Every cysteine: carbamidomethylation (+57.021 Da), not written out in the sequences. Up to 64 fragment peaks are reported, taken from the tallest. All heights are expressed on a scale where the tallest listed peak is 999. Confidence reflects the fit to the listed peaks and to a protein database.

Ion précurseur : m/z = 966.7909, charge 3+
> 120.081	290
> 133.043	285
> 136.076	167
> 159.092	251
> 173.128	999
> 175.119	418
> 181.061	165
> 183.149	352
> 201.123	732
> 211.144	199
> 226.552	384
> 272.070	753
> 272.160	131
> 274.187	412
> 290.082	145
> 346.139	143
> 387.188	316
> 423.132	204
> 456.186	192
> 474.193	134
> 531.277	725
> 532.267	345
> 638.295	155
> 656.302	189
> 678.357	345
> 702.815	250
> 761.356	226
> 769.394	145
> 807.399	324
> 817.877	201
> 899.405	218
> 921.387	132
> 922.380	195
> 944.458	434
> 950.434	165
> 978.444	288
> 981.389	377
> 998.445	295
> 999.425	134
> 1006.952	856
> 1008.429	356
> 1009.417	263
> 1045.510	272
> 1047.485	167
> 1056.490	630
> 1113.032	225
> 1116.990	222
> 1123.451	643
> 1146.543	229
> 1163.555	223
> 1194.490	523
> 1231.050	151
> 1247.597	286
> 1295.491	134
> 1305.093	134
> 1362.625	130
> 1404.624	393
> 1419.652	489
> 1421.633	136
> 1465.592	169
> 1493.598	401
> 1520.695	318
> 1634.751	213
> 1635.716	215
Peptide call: TVADWTIVGGTYNTGDTTTHEFGAEVR
Conf.: confident
Modified residues: none; Precursor error: +1.4 ppm; Bond coverage: 21 of 26; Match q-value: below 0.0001; Protein: Uncharacterized protein (Ferpe_1924, H9UEN0); Position in protein: 172-198; Protein's organism: Fervidobacterium pennivorans; Measured neutral mass: 2897.351 Da
Peak assignments: 175.119 [y_1]; 274.187 [y_2]; 678.357 [y_6]; 807.399 [y_7]; 944.458 [y_8]; 1045.510 [y_9]; 1146.543 [y_10]; 1247.597 [y_11]; 1362.625 [y_12]; 1419.652 [y_13]; 1520.695 [y_14]; 1634.751 [y_15]; 817.877 [y_15++]; 899.405 [y_16++]; 978.444 [y_18++]; 1006.952 [y_19++]; 1056.490 [y_20++]; 1113.032 [y_21++]; 1163.555 [y_22++]; 201.123 [b_2]; 272.160 [b_3]; 387.188 [b_4]; 998.445 [y_19-NH3++]; 1047.485 [y_20-H2O++]; 1305.093 [y_24-H2O++]; 656.302 [b_6-H2O]; 769.394 [b_7-H2O]; 173.128 [a_2]; 120.081 [F immonium]; 136.076 [Y immonium]; 159.092 [W immonium]

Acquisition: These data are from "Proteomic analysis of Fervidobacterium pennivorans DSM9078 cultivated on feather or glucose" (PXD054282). The sample was sourced from Fervidobacterium pennivorans DSM 9078. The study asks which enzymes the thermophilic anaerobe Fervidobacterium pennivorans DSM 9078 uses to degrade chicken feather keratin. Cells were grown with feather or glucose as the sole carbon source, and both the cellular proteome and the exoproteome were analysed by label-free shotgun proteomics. Peptides were generated by digestion with trypsin. MS/MS acquired on Orbitrap Exploris 480.